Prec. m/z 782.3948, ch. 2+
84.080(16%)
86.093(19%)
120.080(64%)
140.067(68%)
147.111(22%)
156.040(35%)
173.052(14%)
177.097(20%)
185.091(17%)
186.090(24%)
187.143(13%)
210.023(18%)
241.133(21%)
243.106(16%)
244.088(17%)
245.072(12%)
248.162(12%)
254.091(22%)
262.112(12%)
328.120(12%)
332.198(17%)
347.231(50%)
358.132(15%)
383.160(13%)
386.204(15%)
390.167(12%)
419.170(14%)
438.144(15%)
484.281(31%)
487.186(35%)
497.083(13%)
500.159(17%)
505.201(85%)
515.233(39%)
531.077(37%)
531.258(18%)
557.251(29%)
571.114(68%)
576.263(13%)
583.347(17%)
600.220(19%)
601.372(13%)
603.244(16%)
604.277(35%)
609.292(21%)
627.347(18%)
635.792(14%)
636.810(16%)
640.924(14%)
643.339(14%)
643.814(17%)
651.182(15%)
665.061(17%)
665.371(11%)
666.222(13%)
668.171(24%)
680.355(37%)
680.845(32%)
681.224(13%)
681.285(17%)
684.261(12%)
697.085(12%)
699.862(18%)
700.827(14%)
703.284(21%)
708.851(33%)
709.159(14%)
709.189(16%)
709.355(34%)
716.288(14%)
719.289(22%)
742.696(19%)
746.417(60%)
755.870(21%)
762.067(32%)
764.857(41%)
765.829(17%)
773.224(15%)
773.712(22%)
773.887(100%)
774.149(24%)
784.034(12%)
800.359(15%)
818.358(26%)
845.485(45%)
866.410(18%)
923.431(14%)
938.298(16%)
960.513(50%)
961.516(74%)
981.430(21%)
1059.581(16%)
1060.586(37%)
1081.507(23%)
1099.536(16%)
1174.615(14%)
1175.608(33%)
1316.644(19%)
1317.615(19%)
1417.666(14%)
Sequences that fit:
  FGGQDVDVYVHVTK (confidence 99%)
Modifications: none; Calculated mass: 1562.7729 Da; Precursor mass error: +1.4 ppm; Matched intensity: 39%; Backbone bonds with an ion: 12 of 13; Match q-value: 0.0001; From protein: Lipoprotein (HFX_1766, I3R5G1); Neutral mass: 1562.775 Da; Order not fixed by the main ion series: G3-Q4
Fragment annotation: 773.887 -> precursor-NH3++, 505.201 -> b5, 120.080 -> imm(F), 746.417 -> y6, 960.513 -> y8, 347.231 -> y3, 845.485 -> y7, 680.355 -> y12++, 604.277 -> b6, 487.186 -> b5-H2O, 709.355 -> y13++ isotope, 708.851 -> y13++, 484.281 -> y4, 818.358 -> b8, 719.289 -> b7, 147.111 -> y1, 981.430 -> b9, 609.292 -> b11++, 1316.644 -> b12, 699.862 -> y13-H2O++, 583.347 -> y5, 84.080 -> imm(K-NH3), 243.106 -> internal GGQ, 1059.581 -> y9, 800.359 -> b8-H2O, 358.132 -> internal GGQD, 1417.666 -> b13, 700.827 -> b13-NH3++, 1174.615 -> y10, 248.162 -> y2

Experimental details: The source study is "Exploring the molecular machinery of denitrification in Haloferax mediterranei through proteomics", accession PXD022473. Organism: Haloferax mediterranei ATCC 33500. Sample conditions: strain: R-4 (ATCC 33500); material: membrane fraction (detergent micelles); genotype: wild type; treatment: anaerobic with 50 mM nitrate (denitrifying); time: 6 days anaerobic incubation; medium: 20% salt water with 0.5% yeast extract; extract: Triton X-100 solubilised membrane proteins; method: reversed-phase peptide LC, positive ESI QTOF, Auto MS/MS. Digestion protease: trypsin. Ion dissociation was performed by CID.